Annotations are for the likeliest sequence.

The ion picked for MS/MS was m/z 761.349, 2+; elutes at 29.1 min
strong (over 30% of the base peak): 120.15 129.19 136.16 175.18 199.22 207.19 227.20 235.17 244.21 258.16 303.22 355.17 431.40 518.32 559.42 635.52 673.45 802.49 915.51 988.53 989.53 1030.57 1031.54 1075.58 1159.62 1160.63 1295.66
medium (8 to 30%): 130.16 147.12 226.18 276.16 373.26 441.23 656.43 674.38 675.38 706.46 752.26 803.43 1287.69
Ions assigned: 175.18 -> y1, 303.22 -> y2, 431.40 -> y3, 559.42 -> y4, 673.45 -> y5, 802.49 -> y6, 915.51 -> y7, 1030.57 -> y8, 1159.62 -> y9, 1287.69 -> y10, 235.17 -> b2, 656.43 -> y5-NH3, 207.19 -> a2, 752.26 -> precursor-H2O++, 120.15 -> imm F, 674.38 -> y5 13C, 803.43 -> y6 13C, 1031.54 -> y8 13C, 1160.63 -> y9 13C
Best hit: SFQEDLENQQQR [99%]
Modifications: none
Formula: C62H96N20O25
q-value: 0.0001
From protein: Dystrophin (A0A913WTM4)
Protein's organism: Exaiptasia diaphana
Precursor neutral mass: 1520.683 Da

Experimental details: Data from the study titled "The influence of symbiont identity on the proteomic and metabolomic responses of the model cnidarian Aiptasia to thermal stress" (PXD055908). Source species: Exaiptasia diaphana. Experimental condition: material: host tissue fraction (symbionts removed). Proteolysis was carried out with trypsin. The mass spectrometer used was Orbitrap Fusion Lumos, with HCD as the fragmentation method. Fragment tolerance: 0.5 m/z.